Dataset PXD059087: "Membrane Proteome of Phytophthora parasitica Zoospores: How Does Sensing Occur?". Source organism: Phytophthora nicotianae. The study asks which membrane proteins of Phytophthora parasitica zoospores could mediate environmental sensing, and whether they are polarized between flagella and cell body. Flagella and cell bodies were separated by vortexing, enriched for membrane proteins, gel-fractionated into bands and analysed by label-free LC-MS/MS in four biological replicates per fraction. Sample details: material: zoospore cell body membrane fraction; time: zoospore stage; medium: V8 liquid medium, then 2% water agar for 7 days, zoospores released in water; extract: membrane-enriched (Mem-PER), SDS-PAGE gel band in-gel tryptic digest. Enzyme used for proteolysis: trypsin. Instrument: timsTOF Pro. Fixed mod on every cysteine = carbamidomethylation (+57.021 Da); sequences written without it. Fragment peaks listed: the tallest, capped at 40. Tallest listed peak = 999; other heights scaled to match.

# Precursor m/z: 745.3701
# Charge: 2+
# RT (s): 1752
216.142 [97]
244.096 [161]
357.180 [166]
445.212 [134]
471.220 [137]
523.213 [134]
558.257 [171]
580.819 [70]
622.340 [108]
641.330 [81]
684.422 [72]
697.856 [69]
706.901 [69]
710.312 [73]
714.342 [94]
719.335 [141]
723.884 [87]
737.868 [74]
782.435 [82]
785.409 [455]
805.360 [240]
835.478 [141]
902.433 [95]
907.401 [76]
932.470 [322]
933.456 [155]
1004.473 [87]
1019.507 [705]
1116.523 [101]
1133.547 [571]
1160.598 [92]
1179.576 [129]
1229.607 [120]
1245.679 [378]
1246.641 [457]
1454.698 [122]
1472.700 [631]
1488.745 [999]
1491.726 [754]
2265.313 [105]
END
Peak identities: 622.34 y6; 785.41 y7; 932.47 y8; 1019.51 y9; 1133.55 y10; 1246.64 y11; 244.10 b2; 357.18 b3; 471.22 b4; 558.26 b5; 1116.52 y10-NH3; 1229.61 y11-NH3
Peptide: DQINSFYSTISSK - confident
Mods: none
Elemental formula: C65H100N16O24
Monoisotopic mass: 1488.7096 Da
Precursor error: +10.7 ppm
Matched intensity: 40%
Bonds covered: 6 of 12
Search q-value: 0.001
Order not fixed by the main ion series: D1-Q2, S8-K13